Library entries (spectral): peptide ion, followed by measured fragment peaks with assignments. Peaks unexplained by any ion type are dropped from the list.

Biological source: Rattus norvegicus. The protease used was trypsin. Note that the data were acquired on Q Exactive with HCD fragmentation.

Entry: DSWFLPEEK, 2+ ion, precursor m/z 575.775
147.113;105 "y1"
159.092;999 "imm(W)"
175.071;118 "a2"
199.108;55 "int(PE-CO)"
227.102;152 "int(PE)"
258.145;222 "y2-H2O"
276.155;221 "y2"
306.160;73 "int(WF-CO)"
334.154;45 "int(WF)"
356.146;209 "int(PEE)"
371.135;226 "b3-H2O"
387.189;40 "y3-H2O"
389.145;84 "b3"
405.198;61 "y3"
466.232;102 "y7-NH3 2+"
469.227;42 "int(LPEE)"
484.242;59 "y4-H2O"
502.251;933 "y4"
597.323;45 "y5-H2O"
615.336;337 "y5"
762.410;758 "y6"
948.478;56 "y7"
Confidence in the match: secure, 99%